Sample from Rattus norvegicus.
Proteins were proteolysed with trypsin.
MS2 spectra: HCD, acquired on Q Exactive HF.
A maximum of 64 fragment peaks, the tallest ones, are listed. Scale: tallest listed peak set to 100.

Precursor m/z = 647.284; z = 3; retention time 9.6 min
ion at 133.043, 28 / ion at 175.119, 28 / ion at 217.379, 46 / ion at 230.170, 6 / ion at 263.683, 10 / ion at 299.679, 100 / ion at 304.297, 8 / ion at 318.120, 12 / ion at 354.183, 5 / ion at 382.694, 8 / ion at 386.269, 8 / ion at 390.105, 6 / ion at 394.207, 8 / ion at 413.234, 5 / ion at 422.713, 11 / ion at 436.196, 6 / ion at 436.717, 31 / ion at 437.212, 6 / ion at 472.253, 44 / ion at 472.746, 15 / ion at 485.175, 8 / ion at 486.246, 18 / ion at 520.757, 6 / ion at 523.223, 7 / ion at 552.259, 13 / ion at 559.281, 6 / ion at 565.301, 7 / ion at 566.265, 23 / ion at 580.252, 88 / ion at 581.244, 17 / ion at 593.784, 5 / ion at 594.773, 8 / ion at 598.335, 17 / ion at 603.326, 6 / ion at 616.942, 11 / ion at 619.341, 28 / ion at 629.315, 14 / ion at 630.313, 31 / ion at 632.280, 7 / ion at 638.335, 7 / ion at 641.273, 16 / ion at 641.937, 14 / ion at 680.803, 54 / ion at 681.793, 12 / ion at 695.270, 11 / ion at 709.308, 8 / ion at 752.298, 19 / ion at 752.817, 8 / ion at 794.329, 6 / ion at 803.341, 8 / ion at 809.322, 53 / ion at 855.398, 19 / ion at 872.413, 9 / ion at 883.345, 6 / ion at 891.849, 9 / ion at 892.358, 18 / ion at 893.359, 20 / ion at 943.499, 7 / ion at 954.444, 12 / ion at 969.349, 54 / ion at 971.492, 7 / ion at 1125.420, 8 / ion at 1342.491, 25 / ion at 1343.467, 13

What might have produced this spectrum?
(+229.16)-RPDGC(+57.02)GVC(+57.02)GGDGSTC(+57.02)R
Conf.: 99%

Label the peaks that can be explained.
133.04: imm(C(cam)), 175.12: y1, 230.17: whole tag, 299.68: b3(2+), 318.12: y2-NH3, 386.27: b1, 390.11: internal DGC(+57.02)G, 436.20: y3, 436.72: b6(2+), 485.18: y9(2+), 486.25: b7(2+), 523.22: y4, 566.27: b8(2+), 580.25: y5, 594.77: b9(2+), 638.34: b4-NH3, 641.27: precursor-H2O(3+), 680.80: b11(2+), 695.27: y6, 709.31: b12(2+), 752.30: y7, 752.82: b13(2+), 803.34: b14(2+), 809.32: y8, 855.40: b6-NH3, 872.41: b6, 943.50: a7, 969.35: y9, 971.49: b7, 1125.42: y11, 1342.49: y13

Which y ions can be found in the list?
y1, y3, y4, y5, y6, y7, y8, y9, y11 and y13.